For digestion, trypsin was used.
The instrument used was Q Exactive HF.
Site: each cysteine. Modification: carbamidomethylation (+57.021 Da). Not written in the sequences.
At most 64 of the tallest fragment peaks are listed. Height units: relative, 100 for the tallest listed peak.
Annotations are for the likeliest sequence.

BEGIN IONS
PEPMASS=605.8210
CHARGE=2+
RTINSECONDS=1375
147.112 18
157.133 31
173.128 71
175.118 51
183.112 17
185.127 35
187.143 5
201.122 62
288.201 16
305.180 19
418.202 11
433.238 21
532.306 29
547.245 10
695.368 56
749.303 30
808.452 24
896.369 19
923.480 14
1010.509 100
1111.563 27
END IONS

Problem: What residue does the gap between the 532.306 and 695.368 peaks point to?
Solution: Gap 163.062: tyrosine (Y), residue mass 163.063.

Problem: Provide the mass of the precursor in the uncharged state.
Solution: The m/z less the proton mass (1.00728), all multiplied by 2, is 1209.627 Da.

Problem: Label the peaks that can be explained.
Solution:
* 1010.509 = y9
* 173.128 = a2
* 201.122 = b2
* 695.368 = y6
* 532.306 = y5
* 1111.563 = y10
* 808.452 = y7
* 433.238 = y4
* 305.180 = y3
* 147.112 = y1
* 183.112 = b2-H2O
* 923.480 = y8

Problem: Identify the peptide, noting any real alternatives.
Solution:
1) VTSDLYVQSAK, 99%

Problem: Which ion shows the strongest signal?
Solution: For m/z 1010.509, the assignment is y9: the last 9 residues (SDLYVQSAK), charge 1+.